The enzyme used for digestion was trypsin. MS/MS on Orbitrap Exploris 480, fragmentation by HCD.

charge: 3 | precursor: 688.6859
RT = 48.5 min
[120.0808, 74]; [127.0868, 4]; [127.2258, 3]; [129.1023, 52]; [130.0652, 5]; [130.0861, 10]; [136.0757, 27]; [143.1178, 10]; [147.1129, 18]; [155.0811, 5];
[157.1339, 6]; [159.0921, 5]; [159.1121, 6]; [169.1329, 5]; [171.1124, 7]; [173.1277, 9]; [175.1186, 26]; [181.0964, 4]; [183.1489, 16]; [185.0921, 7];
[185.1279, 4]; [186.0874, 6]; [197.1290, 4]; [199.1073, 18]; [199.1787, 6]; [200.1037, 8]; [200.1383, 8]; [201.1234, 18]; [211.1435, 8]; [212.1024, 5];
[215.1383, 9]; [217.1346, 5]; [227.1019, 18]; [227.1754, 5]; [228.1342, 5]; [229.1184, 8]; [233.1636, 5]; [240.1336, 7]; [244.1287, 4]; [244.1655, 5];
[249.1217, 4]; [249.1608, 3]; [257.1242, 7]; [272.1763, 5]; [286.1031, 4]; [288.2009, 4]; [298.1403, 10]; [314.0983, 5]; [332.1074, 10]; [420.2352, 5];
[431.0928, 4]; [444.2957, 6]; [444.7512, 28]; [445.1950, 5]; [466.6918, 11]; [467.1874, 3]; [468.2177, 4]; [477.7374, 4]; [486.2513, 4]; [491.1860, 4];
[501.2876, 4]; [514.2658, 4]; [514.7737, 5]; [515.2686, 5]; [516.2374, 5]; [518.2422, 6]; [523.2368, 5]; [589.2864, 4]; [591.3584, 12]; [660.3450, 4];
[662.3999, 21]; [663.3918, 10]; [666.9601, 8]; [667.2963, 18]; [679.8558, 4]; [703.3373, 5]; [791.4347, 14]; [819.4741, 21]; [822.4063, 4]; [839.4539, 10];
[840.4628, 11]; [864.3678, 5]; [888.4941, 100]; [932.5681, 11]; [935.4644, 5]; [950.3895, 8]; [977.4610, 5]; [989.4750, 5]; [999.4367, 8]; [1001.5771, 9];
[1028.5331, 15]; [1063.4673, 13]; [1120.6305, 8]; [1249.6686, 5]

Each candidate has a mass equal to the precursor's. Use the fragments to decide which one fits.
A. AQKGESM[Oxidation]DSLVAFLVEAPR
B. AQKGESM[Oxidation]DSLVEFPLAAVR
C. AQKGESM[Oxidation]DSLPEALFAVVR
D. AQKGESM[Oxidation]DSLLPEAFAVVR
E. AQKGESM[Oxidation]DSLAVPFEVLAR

Result: D, AQKGESM[Oxidation]DSLLPEAFAVVR.

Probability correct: 99%
Interpreted peaks: 120.0808 immonium F, 175.1186 y1, 200.1037 b2, 249.1217 b5-NH3++, 298.1403 internal PEA, 444.2957 y4, 444.7512 y8++, 466.6918 b9-H2O++, 467.1874 b9-NH3++, 501.2876 y9++, 514.2658 b5, 523.2368 b10-H2O++, 591.3584 y5, 662.3999 y6, 791.4347 y7, 888.4941 y8, 950.3895 b9, 1001.5771 y9, 1063.4673 b10